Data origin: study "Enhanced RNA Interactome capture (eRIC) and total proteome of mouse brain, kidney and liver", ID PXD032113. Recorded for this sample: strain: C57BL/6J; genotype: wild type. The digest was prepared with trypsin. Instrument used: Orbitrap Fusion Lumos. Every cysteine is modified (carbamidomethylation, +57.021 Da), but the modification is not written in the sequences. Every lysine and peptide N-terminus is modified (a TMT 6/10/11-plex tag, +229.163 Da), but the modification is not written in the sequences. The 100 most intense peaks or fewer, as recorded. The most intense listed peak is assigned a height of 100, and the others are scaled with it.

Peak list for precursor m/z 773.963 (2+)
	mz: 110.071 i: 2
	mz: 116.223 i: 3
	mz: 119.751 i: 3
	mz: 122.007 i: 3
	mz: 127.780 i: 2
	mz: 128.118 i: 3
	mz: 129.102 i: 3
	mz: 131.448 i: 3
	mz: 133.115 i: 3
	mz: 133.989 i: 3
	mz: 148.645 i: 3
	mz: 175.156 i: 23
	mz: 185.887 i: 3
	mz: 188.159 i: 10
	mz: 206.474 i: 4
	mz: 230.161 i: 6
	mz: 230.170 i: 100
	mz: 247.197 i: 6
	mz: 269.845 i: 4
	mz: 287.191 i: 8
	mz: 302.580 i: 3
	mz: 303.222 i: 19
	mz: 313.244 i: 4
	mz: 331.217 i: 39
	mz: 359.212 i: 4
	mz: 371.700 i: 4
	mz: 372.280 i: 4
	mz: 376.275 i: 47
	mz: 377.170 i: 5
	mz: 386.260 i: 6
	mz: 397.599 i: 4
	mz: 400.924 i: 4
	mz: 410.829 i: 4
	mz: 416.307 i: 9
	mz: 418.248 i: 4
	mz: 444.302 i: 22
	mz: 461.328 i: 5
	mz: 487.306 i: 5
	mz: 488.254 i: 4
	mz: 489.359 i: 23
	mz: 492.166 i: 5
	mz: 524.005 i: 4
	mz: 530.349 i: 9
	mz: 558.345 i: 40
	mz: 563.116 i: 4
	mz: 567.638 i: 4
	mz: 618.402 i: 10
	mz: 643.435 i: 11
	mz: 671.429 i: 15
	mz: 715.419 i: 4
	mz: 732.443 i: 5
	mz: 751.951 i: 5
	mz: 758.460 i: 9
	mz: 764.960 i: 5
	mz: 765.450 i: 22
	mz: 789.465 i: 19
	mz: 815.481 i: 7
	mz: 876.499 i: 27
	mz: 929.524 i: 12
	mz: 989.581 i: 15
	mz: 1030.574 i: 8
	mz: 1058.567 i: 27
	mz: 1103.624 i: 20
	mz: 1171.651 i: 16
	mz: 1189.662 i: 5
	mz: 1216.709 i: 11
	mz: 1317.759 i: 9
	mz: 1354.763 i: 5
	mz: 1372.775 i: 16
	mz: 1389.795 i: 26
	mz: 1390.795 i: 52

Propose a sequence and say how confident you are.
TLNLSGNELK
Assignment confidence: almost certain
Other contenders: none found

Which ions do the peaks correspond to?
230.170 (intact tag), 376.275 (y1), 558.345 (b3), 331.217 (b1), 876.499 (y6), 1058.567 (b8), 489.359 (y2), 765.450 (parent-NH3 2+), 444.302 (b2), 1103.624 (y8), 789.465 (y5), 303.222 (a1), 1171.651 (b9), 989.581 (y7), 671.429 (b4), 929.524 (b7), 643.435 (a4), 1216.709 (y9), 618.402 (y3), 530.349 (a3), 416.307 (a2), 758.460 (b5), 1030.574 (a8), 815.481 (b6), 732.443 (y4), 764.960 (parent-H2O 2+), 715.419 (y4-NH3)

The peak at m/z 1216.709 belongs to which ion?
The ion y9 gives the peak at m/z 1216.709; it corresponds to the last 9 residues (LNLSGNELK), charge 1+.